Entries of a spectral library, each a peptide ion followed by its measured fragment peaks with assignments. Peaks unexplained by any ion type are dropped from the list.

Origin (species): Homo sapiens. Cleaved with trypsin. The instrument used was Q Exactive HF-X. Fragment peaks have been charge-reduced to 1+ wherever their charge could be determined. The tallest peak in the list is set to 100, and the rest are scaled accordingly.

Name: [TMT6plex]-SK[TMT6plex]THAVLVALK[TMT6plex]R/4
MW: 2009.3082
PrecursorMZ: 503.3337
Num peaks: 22
110.071 4 immonium H
175.119 13 y1+
230.171 21 whole tag
515.351 3 y2-NH3+
646.467 2 a2+
699.473 4 y4-NH3+
716.500 3 y4+
775.509 3 b3+
815.570 2 y5+
884.574 8 a4+
912.569 17 b4+
928.653 4 y6+
955.612 4 a5+
983.606 23 b5+
1027.722 4 y7+
1054.680 6 a6+
1082.675 19 b6+
1098.759 6 y8+
1195.760 10 b7+
1294.829 3 b8+
1365.867 2 b9+
2010.321 100 parent+
Reliability: firm